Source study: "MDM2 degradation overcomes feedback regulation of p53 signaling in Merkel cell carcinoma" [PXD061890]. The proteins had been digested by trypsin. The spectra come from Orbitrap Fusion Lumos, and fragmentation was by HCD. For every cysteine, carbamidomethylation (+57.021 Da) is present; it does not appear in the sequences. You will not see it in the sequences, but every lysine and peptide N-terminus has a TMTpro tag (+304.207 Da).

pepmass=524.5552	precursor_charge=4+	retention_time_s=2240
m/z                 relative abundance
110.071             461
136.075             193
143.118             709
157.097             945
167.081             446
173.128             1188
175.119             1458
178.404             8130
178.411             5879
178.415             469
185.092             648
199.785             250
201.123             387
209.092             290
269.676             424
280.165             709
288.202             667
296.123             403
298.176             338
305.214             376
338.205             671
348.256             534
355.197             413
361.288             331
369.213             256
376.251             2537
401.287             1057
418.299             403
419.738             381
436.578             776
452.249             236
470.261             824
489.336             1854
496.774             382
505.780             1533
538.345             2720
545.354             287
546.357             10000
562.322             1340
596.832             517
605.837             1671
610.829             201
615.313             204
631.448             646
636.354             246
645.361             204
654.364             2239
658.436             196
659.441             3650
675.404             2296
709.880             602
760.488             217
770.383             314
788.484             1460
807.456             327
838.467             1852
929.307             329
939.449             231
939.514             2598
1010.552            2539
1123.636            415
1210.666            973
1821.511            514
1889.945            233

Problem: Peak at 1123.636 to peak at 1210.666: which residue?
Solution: Measured gap 87.030 versus residue mass 87.032: a match to serine (S).

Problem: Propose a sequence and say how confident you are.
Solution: AIGIEPSLATYHHIIR, probability 99%

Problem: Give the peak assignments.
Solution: 175.119 = y1 | 288.202 = y2 | 401.287 = y3 | 538.345 = y4 | 269.676 = y4++ | 675.404 = y5 | 338.205 = y5++ | 838.467 = y6 | 419.738 = y6++ | 939.514 = y7 | 470.261 = y7++ | 1010.552 = y8 | 505.780 = y8++ | 1123.636 = y9 | 562.322 = y9++ | 1210.666 = y10 | 605.837 = y10++ | 654.364 = y11++ | 436.578 = y11+++ | 376.251 = b1 | 489.336 = b2 | 546.357 = b3 | 659.441 = b4 | 788.484 = b5 | 496.774 = y8-H2O++ | 596.832 = y10-H2O++ | 645.361 = y11-H2O++ | 709.880 = y12-H2O++ | 348.256 = a1 | 631.448 = a4 | 760.488 = a5 | 157.097 = int PS-CO | 167.081 = int PS-H2O | 173.128 = int SL-CO | 185.092 = int PS | 201.123 = int SL | 280.165 = int PSL-H2O | 298.176 = int PSL | 369.213 = int PSLA | 110.071 = immonium H | 136.075 = immonium Y | 305.214 = intact tag

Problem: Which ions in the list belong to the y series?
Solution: y1, y2, y3, y4, y5, y6, y7, y8, y9, y10 and y11.